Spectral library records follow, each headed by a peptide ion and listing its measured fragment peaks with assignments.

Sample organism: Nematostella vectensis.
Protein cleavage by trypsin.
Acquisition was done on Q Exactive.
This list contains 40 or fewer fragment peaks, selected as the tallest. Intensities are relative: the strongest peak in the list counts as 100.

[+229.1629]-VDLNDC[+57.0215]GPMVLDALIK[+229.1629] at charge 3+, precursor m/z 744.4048
	1231.550 | 24.2 "b9"
	1203.554 | 5.5 "a9"
	1100.510 | 42.7 "b8"
	1009.504 | 11.8
	1003.459 | 100.0 "b7"
	1000.646 | 6.0 "y7"
	985.448 | 11.3 "b7-18"
	946.438 | 15.9 "b6"
	918.442 | 5.2 "a6"
	912.451 | 35.6
	901.580 | 21.2 "y6"
	894.440 | 7.6
	855.430 | 17.2
	837.419 | 4.5
	788.497 | 33.1 "y5"
	786.409 | 29.1 "b5"
	673.471 | 29.0 "y4"
	671.383 | 10.9 "b4"
	602.436 | 33.2 "y3"
	557.342 | 9.0 "b3"
	489.354 | 77.6 "y2"
	444.260 | 14.0 "b2"
	376.271 | 93.8 "y1"
	329.234 | 5.8 "b1"
	328.183 | 4.5 "VLD internal"
	328.164 | 5.0 "PMV internal"
	300.151 | 11.8 "LDA internal"
	286.118 | 5.0 "GPM internal"
	230.167 | 27.2 "tag ion"
	229.115 | 6.6 "DL internal"
	229.098 | 12.5 "PM internal"
	201.103 | 10.1 "PM-28 internal"
	176.157 | 4.5
	175.117 | 4.4
	155.079 | 7.0 "GP internal"
	153.100 | 4.7
	123.115 | 4.0
	120.079 | 8.4
	116.069 | 11.2
	110.070 | 6.8
Reliability: firm, 99%

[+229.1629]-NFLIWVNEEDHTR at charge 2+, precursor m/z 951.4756
	1884.915 | 6.6
	1744.792 | 11.7
	1743.823 | 8.8
	1558.739 | 6.6 "y12"
	1489.721 | 6.6 "b10"
	1411.667 | 6.7 "y11"
	1298.595 | 9.1 "y10"
	1185.513 | 16.6 "y9"
	999.438 | 9.2 "y8"
	903.518 | 9.0 "b5"
	717.442 | 17.1 "b4"
	660.339 | 5.6
	604.358 | 28.3 "b3"
	528.248 | 5.3 "y4"
	520.323 | 5.6
	491.275 | 21.6 "b2"
	463.277 | 8.2 "a2"
	447.308 | 6.0
	413.221 | 32.1 "y3"
	376.271 | 25.3
	360.240 | 6.0
	344.209 | 19.5 "b1"
	331.214 | 6.2
	325.112 | 5.1
	307.101 | 5.9
	303.174 | 12.6
	287.187 | 5.2
	248.178 | 20.2
	230.167 | 100.0 "tag ion"
	188.157 | 9.4
	176.157 | 16.5
	175.117 | 28.2 "y1"
	158.134 | 7.4
	140.045 | 23.2
	136.074 | 11.9
	133.041 | 5.5
	120.079 | 11.4 "Imm-F"
	112.086 | 5.6 "Imm-R-17"
	110.070 | 30.8 "Imm-H"
	101.070 | 6.1
Reliability: good, 90%

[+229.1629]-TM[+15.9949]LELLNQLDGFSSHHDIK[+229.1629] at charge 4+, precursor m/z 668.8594
	2418.205 | 14.3
	2318.140 | 26.7
	2156.083 | 20.4
	2040.055 | 18.0
	1740.903 | 11.9
	1484.759 | 17.8 "y11"
	1425.830 | 23.6
	1391.722 | 30.1
	1371.679 | 42.4 "y10"
	1334.697 | 12.2
	1256.654 | 41.8 "y9"
	1235.632 | 62.7
	1106.590 | 58.9
	1052.565 | 22.8 "y7"
	946.543 | 17.8 "b6"
	878.500 | 20.6 "y5"
	844.494 | 18.1
	833.460 | 60.2 "b5"
	769.461 | 19.5 "b5-64"
	741.443 | 51.0 "y4"
	720.377 | 100.0 "b4"
	656.380 | 26.0 "b4-64"
	604.383 | 35.1 "y3"
	593.395 | 17.5
	591.335 | 27.0 "b3"
	489.358 | 31.3 "y2"
	478.252 | 27.5 "b2"
	376.274 | 39.5 "y1"
	279.097 | 12.3
	274.186 | 24.4
	248.180 | 17.1
	243.108 | 16.0 "NQ internal"
	230.169 | 49.1 "tag ion"
	175.118 | 16.7
	136.075 | 63.1
	132.076 | 11.8
	120.081 | 33.3 "Imm-F"
	110.071 | 50.1 "Imm-H"
	102.055 | 26.8 "Imm-E"
	101.071 | 37.7 "Imm-Q"
Reliability: firm, 99%

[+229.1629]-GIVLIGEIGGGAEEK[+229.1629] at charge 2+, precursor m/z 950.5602
	1882.097 | 10.7
	1742.983 | 36.3
	1741.982 | 12.4
	1724.970 | 4.6
	1670.945 | 4.5
	1524.838 | 4.6 "b14"
	1500.840 | 14.3 "y13"
	1401.773 | 25.9 "y12"
	1395.798 | 5.6 "b13"
	1288.690 | 33.3 "y11"
	1266.758 | 4.1 "b12"
	1175.606 | 70.1 "y10"
	1157.596 | 5.1 "y10-18"
	1118.584 | 10.2 "y9"
	1081.677 | 6.0 "b9"
	1024.656 | 16.2 "b8"
	989.543 | 22.7 "y8"
	911.573 | 36.3 "b7"
	883.577 | 7.7 "a7"
	876.458 | 51.5 "y7"
	819.437 | 16.0 "y6"
	782.530 | 15.5 "b6"
	762.415 | 9.3 "y5"
	725.509 | 47.4 "b5"
	705.395 | 6.5 "y4"
	697.515 | 7.1 "a5"
	634.359 | 11.0 "y3"
	612.426 | 100.0 "b4"
	584.431 | 10.6 "a4"
	505.316 | 24.9 "y2"
	499.342 | 84.5 "b3"
	471.347 | 13.7 "a3"
	400.274 | 60.1 "b2"
	376.274 | 38.6 "y1"
	372.279 | 29.5 "a2"
	287.190 | 24.5 "b1"
	230.169 | 63.2 "tag ion"
	188.159 | 5.4
	176.159 | 9.9
	140.047 | 4.4
Reliability: firm, 99%

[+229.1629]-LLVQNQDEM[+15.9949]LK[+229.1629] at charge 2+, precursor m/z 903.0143
	1788.967 | 7.1
	1742.022 | 100.0
	1724.995 | 14.2
	1648.872 | 12.5
	1631.831 | 3.9
	1584.895 | 16.4
	1583.896 | 7.5
	1399.774 | 5.6
	1286.694 | 7.1
	1186.626 | 4.1 "y8-64"
	1178.569 | 10.5
	1169.613 | 4.4
	1058.565 | 4.7 "y7-64"
	1040.589 | 5.8 "b7"
	871.014 | 6.7 "prec-64(2+)"
	862.508 | 3.7
	836.474 | 8.7
	828.497 | 4.0
	816.464 | 3.5 "y5-64"
	746.367 | 5.4
	701.437 | 9.1 "y4-64"
	683.467 | 6.3 "b4"
	629.428 | 15.5
	572.393 | 5.6 "y3-64"
	555.404 | 16.0 "b3"
	504.242 | 4.0
	489.358 | 7.4 "y2"
	456.336 | 25.0 "b2"
	376.274 | 20.8 "y1"
	344.212 | 3.7
	343.253 | 29.7 "b1"
	315.258 | 10.6 "a1"
	273.211 | 3.6
	272.171 | 3.8
	230.169 | 62.2 "tag ion"
	188.159 | 5.4
	176.159 | 11.2
	175.118 | 5.1
	158.135 | 4.5
	140.046 | 13.6
Reliability: firm, 99%

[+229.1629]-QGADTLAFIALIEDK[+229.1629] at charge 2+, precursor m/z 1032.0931
	2045.163 | 12.4
	1906.042 | 28.0
	1905.046 | 9.3
	1888.027 | 4.9
	1705.944 | 7.8 "y14"
	1687.905 | 12.8 "b14"
	1577.894 | 5.1 "y12"
	1462.865 | 17.6 "y11"
	1443.837 | 8.0 "b12"
	1361.822 | 6.8 "y10"
	1330.751 | 16.4 "b11"
	1248.734 | 17.5 "y9"
	1217.668 | 29.0 "b10"
	1177.698 | 18.7 "y8"
	1146.631 | 29.0 "b9"
	1005.553 | 7.9
	917.546 | 32.2 "y6"
	886.480 | 50.2 "b7"
	846.510 | 18.9 "y5"
	815.443 | 33.1 "b6"
	787.448 | 8.6 "a6"
	733.426 | 21.5 "y4"
	702.359 | 24.9 "b5"
	620.343 | 28.3 "y3"
	601.312 | 67.5 "b4"
	573.819 | 4.7
	517.278 | 6.4
	491.301 | 26.9 "y2"
	486.286 | 12.3 "b3"
	458.291 | 7.7 "a3"
	443.744 | 7.7
	415.249 | 11.8 "b2"
	376.274 | 100.0 "y1"
	358.227 | 32.2 "b1"
	332.195 | 4.9 "LAF internal"
	330.232 | 14.0 "a1"
	230.169 | 85.8 "tag ion"
	188.159 | 7.3
	176.159 | 17.7
	120.081 | 10.1 "Imm-F"
Reliability: firm, 99%